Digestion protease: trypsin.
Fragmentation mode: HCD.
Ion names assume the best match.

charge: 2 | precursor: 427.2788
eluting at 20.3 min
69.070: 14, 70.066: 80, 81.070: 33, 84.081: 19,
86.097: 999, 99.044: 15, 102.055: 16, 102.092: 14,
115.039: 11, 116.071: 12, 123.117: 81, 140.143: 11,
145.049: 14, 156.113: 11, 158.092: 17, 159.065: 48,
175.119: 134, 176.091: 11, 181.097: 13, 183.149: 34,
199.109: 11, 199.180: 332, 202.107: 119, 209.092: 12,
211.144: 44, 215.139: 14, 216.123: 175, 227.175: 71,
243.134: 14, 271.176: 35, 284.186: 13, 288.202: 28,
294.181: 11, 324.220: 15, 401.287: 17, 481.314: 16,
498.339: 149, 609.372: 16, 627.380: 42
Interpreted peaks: 175.12 -> y(1); 288.20 -> y(2); 401.29 -> y(3); 498.34 -> y(4); 627.38 -> y(5); 227.18 -> b(2); 158.09 -> y(1)-17; 271.18 -> y(2)-17; 481.31 -> y(4)-17; 609.37 -> y(5)-18; 199.18 -> a(2); 183.15 -> internal PL-28; 211.14 -> internal PL; 215.14 -> internal IE-28; 243.13 -> internal IE; 70.07 -> immonium P; 86.10 -> immonium L/I; 102.06 -> immonium E
Rank 1: LIEPLIR, near certain
PTMs: none; Molecular formula: C40H72N10O10; Share of listed intensity explained: 76%; Bond coverage: 5 of 6; Order not fixed by the main ion series: none